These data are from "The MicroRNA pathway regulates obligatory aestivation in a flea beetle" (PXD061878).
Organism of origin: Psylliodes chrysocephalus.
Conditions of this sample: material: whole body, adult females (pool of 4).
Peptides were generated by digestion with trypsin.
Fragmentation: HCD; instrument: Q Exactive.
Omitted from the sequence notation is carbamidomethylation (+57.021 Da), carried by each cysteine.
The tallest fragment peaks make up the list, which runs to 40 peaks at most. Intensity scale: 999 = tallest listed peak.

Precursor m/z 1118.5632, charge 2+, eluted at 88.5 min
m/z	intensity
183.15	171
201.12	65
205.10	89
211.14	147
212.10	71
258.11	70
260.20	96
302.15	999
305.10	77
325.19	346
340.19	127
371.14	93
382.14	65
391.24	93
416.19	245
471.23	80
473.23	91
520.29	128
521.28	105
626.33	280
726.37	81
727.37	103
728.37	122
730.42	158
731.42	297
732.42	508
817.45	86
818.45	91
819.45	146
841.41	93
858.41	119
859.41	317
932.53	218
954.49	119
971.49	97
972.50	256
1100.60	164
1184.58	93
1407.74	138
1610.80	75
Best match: GPPILAEDYLDIQGQPINPW
Certainty: 85%
Other possibilities: anything else (prob. 15%)
PTMs: none | Chemical formula: C104H154N24O31 | Calculated mass: 2235.1212 Da | Precursor error: -4.2 ppm | Cleavages seen: 5 of 19 | Order not shown by the fragments: G1-D11, I12-Q15, P16-I17
Peaks accounted for:
205.10	y1
302.15	y2
325.19	int. PIN
416.19	y3
626.33	y5
1184.58	b11
1610.80	b15